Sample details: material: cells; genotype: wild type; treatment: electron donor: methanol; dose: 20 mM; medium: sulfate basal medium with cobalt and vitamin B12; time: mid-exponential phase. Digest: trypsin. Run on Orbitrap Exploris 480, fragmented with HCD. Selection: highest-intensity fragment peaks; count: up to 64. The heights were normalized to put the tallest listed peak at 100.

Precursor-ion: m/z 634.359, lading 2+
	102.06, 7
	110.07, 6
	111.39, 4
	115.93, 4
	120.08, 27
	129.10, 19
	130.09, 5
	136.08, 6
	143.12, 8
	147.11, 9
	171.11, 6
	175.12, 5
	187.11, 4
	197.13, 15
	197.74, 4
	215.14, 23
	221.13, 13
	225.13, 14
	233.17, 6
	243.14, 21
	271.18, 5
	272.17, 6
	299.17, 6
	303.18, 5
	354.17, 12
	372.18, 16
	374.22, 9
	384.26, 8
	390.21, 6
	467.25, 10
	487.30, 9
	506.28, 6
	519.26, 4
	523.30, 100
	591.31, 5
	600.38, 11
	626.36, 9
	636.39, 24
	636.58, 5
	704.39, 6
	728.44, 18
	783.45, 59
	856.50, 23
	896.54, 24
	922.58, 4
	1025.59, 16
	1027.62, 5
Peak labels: 175.12 (y1), 272.17 (y2), 523.30 (y5), 636.39 (y6), 783.45 (y7), 896.54 (y8), 1025.59 (y9), 243.14 (b2), 372.18 (b3), 506.28 (y5-NH3), 225.13 (b2-H2O), 354.17 (b3-H2O), 467.25 (b4-H2O), 102.06 (a1), 215.14 (a2), 390.21 (internal EIF), 120.08 (immonium F)
Peptide candidates:
#1 ELEIFIPPGPR (99%)
Modified residues: none
Formula: C60H94N14O16
Monoisotopic mass: 1266.6972 Da
Intensity explained: 61%
Bonds covered: 7 of 10
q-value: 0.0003
Precursor neutral mass: 1266.703 Da
Residues whose order the peaks leave open: E1-L2, P7-G9
Likely co-fragmented peptide: LGAGLQQLLAGAR, 2+, precursor 634.39. Ions: 171.11 (b2), 299.17 (b4), 303.18 (y3), 374.22 (y4), 728.44 (y7), 856.50 (y8)